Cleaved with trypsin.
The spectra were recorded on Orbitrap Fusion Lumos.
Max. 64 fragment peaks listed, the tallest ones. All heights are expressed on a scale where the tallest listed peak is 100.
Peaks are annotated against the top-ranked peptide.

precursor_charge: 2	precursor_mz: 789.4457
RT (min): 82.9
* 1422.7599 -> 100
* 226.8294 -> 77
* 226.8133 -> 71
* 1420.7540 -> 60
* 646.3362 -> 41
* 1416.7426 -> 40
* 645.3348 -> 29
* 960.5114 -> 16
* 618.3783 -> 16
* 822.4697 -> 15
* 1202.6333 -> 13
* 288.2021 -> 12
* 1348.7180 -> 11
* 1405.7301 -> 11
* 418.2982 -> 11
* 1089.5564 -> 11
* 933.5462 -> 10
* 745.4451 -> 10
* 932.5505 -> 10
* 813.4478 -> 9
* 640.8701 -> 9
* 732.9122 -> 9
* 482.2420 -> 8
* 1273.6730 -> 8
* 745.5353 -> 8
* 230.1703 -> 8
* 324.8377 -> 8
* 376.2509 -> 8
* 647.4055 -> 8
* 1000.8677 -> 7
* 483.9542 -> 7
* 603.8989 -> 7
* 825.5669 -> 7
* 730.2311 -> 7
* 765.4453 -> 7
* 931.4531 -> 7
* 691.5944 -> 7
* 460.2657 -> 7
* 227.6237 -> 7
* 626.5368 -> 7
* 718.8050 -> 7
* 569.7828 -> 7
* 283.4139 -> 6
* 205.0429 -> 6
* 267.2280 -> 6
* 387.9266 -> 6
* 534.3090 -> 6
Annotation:
- 288.2021: y_2 +LR
- 813.4478: y_7
- 960.5114: y_8 +F
- 1089.5564: y_9 +E
- 1202.6333: y_10 +L
- 376.2509: b_1 +[TMTpro]-A
- 618.3783: b_3 +LE
- 765.4453: b_4 +F
- 822.4697: b_5 +G
Candidates, best first:
1. [TMTpro]-ALEFGPIEELR	probable
Formula: C66[13C]7H117N15[15N]2O21
Error: -1.1 ppm
Cleavages seen: 6 of 10
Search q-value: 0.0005